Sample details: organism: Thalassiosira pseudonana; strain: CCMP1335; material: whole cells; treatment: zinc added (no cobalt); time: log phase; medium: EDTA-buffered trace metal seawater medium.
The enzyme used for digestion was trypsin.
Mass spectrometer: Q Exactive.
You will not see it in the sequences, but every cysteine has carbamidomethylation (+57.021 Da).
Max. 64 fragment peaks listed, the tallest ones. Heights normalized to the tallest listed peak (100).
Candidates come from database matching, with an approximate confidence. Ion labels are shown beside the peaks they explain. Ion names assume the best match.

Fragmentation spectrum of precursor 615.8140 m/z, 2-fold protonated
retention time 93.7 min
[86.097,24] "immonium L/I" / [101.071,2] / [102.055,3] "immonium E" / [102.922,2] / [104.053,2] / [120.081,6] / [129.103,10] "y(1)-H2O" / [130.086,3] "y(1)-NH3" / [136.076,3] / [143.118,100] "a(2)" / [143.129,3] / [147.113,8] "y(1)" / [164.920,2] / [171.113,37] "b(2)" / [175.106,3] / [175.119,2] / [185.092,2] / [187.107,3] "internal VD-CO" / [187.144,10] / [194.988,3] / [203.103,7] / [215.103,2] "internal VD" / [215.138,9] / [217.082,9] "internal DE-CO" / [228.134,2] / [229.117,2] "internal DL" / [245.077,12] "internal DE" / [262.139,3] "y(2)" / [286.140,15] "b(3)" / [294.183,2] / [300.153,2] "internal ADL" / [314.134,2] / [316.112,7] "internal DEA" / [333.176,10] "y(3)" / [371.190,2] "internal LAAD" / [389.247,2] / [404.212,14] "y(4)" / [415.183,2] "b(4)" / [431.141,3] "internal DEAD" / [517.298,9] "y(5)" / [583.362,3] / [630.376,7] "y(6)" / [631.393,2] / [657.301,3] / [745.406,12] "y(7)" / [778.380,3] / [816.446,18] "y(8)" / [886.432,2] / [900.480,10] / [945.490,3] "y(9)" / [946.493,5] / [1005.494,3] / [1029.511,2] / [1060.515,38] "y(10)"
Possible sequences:
1. AVDEADLLAADK [99%]
Formula: C52H87N13O21; From protein: 60S subunit ribosomal protein L27 (Rpl27, B8CDJ9); Observed mass: 1229.613 Da